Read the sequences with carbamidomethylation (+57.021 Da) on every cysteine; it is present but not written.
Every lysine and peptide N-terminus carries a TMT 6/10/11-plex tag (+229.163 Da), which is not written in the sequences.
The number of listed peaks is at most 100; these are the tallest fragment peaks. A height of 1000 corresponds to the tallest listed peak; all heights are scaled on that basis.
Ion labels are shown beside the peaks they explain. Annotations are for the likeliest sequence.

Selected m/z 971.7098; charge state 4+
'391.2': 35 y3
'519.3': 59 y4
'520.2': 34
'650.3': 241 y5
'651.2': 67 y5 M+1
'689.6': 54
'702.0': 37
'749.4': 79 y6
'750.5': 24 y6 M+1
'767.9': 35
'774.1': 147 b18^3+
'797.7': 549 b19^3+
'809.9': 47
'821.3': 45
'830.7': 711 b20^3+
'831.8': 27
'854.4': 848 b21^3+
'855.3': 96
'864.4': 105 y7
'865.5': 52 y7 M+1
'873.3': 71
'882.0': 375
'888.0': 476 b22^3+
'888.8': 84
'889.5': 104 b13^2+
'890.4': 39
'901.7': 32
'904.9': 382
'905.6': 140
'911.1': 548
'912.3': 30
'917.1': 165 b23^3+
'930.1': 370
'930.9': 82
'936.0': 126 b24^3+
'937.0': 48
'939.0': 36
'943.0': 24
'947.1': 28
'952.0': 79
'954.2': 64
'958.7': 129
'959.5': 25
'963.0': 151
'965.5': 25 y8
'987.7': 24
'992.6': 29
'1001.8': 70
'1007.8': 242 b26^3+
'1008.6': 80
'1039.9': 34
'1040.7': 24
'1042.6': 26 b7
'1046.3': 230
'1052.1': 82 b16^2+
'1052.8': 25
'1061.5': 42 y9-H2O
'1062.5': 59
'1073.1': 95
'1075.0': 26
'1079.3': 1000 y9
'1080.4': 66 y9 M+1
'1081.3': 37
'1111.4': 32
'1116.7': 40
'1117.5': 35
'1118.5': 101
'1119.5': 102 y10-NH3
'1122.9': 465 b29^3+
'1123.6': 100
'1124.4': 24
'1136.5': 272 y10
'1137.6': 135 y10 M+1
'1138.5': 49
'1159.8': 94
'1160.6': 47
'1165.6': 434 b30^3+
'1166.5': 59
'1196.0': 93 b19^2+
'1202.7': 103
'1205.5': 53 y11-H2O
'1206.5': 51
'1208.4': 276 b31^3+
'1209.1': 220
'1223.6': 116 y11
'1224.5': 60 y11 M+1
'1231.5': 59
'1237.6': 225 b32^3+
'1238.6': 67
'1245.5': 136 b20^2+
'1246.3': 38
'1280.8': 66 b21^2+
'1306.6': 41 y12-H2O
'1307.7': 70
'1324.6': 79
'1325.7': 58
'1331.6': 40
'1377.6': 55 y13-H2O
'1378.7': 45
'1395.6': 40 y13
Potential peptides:
* FQQHSANPPHEFQPVESEAVATSGNTDVMQESR (secure)
Modified residues: only the fixed ones; Elemental formula: C162[13C]4H252N47[15N]O58S; Error: +0.8 ppm; Matched intensity: 60%; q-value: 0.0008; Organism: Homo sapiens

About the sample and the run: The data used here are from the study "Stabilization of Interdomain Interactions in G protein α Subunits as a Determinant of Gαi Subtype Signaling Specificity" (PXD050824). The sample under study is from Homo sapiens. Protease used: trypsin. Spectra were acquired by CID fragmentation; the instrument was Orbitrap Fusion. Fragment tolerance: 0.5 m/z.